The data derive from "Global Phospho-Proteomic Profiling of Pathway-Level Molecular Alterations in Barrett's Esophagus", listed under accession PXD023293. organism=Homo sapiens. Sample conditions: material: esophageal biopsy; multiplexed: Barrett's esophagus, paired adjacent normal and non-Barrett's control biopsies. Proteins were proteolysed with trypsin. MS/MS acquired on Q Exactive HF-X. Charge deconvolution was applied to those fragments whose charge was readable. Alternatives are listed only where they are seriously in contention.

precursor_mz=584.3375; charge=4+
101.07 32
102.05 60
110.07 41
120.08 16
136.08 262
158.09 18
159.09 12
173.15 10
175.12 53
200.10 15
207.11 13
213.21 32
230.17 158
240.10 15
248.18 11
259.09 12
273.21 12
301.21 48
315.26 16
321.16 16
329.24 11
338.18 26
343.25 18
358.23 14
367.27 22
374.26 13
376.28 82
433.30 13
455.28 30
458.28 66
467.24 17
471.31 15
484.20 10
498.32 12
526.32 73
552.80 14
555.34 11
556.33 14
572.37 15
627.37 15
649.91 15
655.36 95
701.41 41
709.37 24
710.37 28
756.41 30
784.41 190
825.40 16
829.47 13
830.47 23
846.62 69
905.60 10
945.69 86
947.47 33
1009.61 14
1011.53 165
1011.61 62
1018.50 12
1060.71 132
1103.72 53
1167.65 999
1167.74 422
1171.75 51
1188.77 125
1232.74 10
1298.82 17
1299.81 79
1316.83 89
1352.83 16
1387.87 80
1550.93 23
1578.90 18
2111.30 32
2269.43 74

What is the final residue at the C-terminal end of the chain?
Lysine, symbol K.

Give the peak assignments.
- 376.28: y1+
- 367.27: y2++
- 846.62: y3+
- 945.69: y4+
- 1060.71: y5+
- 1188.77: y6+
- 1316.83: y7+
- 1387.87: y8+
- 1550.93: y9+
- 301.21: b1+
- 455.28: b3+
- 526.32: b4+
- 655.36: b5+
- 784.41: b6+
- 947.47: b7+
- 1018.50: b8+
- 1171.75: y6-NH3+
- 1298.82: y7-H2O+
- 1299.81: y7-NH3+
- 649.91: y7-H2O++
- 273.21: a1+
- 498.32: a4+
- 627.37: a5+
- 756.41: a6+
- 484.20: PGAEE internal
- 101.07: immonium Q
- 102.05: immonium E
- 136.08: immonium Y
- 230.17: whole tag

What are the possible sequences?
#1 [TMT6plex]-APGAEEYAQQDVLK[TMT6plex]K[TMT6plex], confident